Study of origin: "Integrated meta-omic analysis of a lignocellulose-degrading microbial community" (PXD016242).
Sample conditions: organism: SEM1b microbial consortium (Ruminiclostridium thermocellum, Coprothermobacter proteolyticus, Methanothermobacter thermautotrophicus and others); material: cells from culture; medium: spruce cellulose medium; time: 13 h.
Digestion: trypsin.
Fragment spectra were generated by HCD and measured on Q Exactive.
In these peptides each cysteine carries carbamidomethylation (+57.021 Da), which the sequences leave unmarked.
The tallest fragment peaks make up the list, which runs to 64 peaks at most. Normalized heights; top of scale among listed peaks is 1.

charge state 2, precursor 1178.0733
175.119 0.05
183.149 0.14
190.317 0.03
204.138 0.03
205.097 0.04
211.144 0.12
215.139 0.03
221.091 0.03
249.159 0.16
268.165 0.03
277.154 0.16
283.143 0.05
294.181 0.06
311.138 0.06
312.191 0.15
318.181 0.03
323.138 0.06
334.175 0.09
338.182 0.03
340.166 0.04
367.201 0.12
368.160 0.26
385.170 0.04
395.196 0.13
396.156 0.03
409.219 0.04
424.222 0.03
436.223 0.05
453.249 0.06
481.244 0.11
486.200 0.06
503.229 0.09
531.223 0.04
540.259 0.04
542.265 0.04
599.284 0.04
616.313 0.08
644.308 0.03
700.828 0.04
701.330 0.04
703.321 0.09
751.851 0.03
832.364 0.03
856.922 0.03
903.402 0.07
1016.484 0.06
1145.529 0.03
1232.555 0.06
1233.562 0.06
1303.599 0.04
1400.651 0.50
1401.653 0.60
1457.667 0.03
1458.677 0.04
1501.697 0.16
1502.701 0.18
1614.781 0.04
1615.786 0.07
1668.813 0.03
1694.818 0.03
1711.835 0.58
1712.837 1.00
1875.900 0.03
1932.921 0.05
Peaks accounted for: y1 +R 175.119 | y2 +Y 338.182 | y3 +A 409.219 | y4 +M 540.259 | y5 +Y 703.321 | y6 +E 832.364 | y7 +A 903.402 | y8 +I 1016.484 | y9 +E 1145.529 | y10 +S 1232.555 | y11 +A 1303.599 | y12 +P 1400.651 | y12++ 700.828 | y13 +T 1501.697 | y14 +I 1614.781 | y15 +P 1711.835 | b2 +LY 277.154 | b3 +F 424.222 | b4 +G 481.244 | b5 +Y 644.308 | y15-NH3 1694.818 | a2 249.159 | a4 453.249 | a5 616.313 | int PIT-H2O 294.181 | int PIT 312.191 | int YFG 368.160 | int PASE 385.170 | int YFGY 531.223 | y12++ isotope 701.330 | y10 isotope 1233.562 | y12 isotope 1401.653 | y13 isotope 1502.701 | y14 isotope 1615.786 | y15 isotope 1712.837
Likeliest peptide: LYFGYPITPASEIAEYMAYR 99%
Modified residues: none | Theoretical neutral mass: 2354.1293 Da | Precursor mass error: +1.2 ppm | Intensity explained: 76% | Cleavages seen: 18 of 19 | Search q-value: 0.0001 | Protein match: Ketoisovalerate oxidoreductase subunit VorB (VOR) (2-oxoisovalerate oxidoreductase beta chain) (2-oxoisovalerate ferredoxinreductase subunit beta) (COPRO5265_0785, B5Y8N5) | Species: Coprothermobacter proteolyticus